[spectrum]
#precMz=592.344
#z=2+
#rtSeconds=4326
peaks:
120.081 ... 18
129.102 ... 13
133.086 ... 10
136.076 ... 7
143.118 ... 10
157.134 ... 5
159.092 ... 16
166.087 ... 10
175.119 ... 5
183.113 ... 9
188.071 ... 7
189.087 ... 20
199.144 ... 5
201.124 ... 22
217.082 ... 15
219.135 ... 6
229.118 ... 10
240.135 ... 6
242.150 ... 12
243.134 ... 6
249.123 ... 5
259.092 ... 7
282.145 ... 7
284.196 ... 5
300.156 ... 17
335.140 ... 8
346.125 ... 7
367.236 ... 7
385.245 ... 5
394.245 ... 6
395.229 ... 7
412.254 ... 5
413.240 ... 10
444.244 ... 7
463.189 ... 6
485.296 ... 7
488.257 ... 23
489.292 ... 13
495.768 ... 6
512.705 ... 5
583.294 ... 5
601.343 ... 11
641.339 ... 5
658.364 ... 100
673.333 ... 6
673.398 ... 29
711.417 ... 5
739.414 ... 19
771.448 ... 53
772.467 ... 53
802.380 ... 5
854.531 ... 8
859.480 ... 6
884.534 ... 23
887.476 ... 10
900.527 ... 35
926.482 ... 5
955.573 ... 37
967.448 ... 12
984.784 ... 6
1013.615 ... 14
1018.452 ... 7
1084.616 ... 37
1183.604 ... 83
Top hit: EVALLGLGQQR - 0.50; EVALIGLGQQR - 0.50
These differ only by I and L, which have the same mass.
Peak assignments, assuming the first:
175.119  y1
201.124  a2
229.118  b2
282.145  b3-18
284.196  internal-VAL
300.156  b3
385.245  a4
395.229  b4-18
413.240  b4
488.257  y4
601.343  y5
641.339  y6-17
658.364  y6
771.448  y7
884.534  y8
955.573  y9

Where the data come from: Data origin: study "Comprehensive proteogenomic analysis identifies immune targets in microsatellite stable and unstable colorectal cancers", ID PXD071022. The biological source of the sample is Homo sapiens. Sample details: material: primary tumor tissue (colon); clinical group: colorectal adenocarcinoma; extract: HLA class I peptides (W6/32 immunoprecipitation). Which protease was used? None; the peptides were measured undigested. These spectra were measured on Orbitrap Ascend.